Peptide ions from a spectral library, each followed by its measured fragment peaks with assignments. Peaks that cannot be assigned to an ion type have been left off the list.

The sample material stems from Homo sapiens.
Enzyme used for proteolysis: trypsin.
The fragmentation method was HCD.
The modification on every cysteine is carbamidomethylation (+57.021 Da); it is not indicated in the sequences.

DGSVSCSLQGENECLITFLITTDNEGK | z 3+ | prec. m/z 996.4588
1523.5740 49 <b14+>
1363.5325 166 <b13+>
1351.7140 195 <y12+>
1238.6274 594 <y11+>
1137.5826 354 <y10+>
1120.4618 124 <b11+>
990.5141 484 <y9+>
934.3797 213 <b9+>
917.3859 120 <b9-H2O+ isotope>
916.3851 114 <b9-H2O+>
877.4244 880 <y8+>
860.3965 49 <y8-NH3+>
806.3330 119 <b8+>
788.3259 134 <b8-H2O+>
764.3407 999 <y7+>
747.3237 47 <y7-NH3+>
746.3354 54 <y7-H2O+>
663.2909 529 <y6+>
562.2462 307 <y5+>
475.2941 51 <int LITF>
447.2283 207 <y4+>
428.1774 50 <b5-H2O+>
404.1224 52 <int NEC>
362.2081 116 <int ITF>
359.1543 88 <b4+>
341.1451 190 <b4-H2O+>
333.1754 118 <y3+>
315.1680 114 <y3-H2O+>
260.0868 176 <b3+>
249.1235 167 <int TF>
248.0698 51 <int SC>
244.0928 154 <int EN>
242.0777 190 <b3-H2O+>
227.1745 93 <int LI>
221.1287 133 <int TF-CO>
215.1388 120 <int IT>
Estimated confidence: 99%